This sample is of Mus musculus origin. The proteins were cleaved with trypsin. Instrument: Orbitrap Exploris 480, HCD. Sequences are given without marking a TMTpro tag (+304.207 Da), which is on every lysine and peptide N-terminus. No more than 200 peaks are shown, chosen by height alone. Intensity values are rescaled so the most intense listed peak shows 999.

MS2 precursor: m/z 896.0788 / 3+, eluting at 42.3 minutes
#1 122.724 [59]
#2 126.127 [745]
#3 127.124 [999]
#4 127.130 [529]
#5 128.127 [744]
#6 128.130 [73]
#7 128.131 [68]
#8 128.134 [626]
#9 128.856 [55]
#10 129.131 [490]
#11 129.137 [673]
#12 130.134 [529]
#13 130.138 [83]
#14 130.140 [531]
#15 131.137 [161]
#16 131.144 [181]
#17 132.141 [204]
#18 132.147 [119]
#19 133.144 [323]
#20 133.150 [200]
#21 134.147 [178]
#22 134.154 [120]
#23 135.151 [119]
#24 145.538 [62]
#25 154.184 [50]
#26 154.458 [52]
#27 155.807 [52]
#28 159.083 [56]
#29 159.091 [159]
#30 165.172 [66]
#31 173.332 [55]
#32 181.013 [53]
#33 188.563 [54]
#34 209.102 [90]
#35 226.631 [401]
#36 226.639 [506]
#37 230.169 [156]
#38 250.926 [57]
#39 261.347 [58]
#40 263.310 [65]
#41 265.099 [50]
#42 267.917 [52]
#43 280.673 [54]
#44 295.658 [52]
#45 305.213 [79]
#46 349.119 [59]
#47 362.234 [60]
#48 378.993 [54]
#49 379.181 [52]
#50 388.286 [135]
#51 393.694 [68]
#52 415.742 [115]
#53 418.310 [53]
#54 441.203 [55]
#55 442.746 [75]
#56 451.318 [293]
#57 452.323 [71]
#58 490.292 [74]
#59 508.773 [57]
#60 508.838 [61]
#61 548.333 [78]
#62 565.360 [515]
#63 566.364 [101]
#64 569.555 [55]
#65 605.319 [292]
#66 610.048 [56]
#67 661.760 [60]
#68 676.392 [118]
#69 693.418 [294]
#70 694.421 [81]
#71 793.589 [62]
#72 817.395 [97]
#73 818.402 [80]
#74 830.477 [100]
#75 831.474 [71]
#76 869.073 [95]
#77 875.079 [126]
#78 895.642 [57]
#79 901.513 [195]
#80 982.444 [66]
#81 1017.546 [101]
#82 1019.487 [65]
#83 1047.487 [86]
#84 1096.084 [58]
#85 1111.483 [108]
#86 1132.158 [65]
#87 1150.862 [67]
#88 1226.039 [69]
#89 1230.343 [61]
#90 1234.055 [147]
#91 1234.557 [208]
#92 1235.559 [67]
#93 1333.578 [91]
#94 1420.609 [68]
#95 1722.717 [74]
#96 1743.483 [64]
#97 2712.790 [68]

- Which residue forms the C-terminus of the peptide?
  K = lysine.

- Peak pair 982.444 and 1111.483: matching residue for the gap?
  Delta = 129.039; match: glutamate (E) (residue mass 129.043).

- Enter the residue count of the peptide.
  A total of 19 residues.

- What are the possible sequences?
  GQDM[Oxidation]ETEGGGDSWDAHQNK (99%)

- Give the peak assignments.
  126.127 = reporter; 127.124 = reporter; 127.130 = reporter; 128.127 = reporter; 128.130 = reporter; 128.131 = reporter; 128.134 = reporter; 129.131 = reporter; 129.137 = reporter; 130.134 = reporter; 130.138 = reporter; 130.140 = reporter; 131.137 = reporter; 131.144 = reporter; 132.141 = reporter; 132.147 = reporter; 133.144 = reporter; 133.150 = reporter; 134.147 = reporter; 134.154 = reporter; 135.151 = reporter; 159.091 = imm W; 305.213 = intact tag; 362.234 = b(1); 415.742 = y(4) 2+; 442.746 = y(5)-NH3 2+; 451.318 = y(1); 452.323 = y(1) iso1; 490.292 = b(2); 508.773 = y(6) 2+; 548.333 = y(2)-NH3; 565.360 = y(2); 566.364 = y(2) iso1; 605.319 = b(3); 676.392 = y(3)-NH3; 693.418 = y(3); 694.421 = y(3) iso1; 817.395 = b(5)-CH4SO; 818.402 = b(5)-CH4SO iso1; 830.477 = y(4); 831.474 = y(4) iso1; 901.513 = y(5); 982.444 = b(6); 1047.487 = b(7)-CH4SO; 1111.483 = b(7); 1333.578 = b(11)-CH4SO; 1420.609 = b(12)-CH4SO

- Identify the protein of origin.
  Transmembrane p24 trafficking protein 2 (Tmed2, Q8BPI2), residues 22 to 40.

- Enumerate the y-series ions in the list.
  y1, y2, y3, y4, y5 and y6.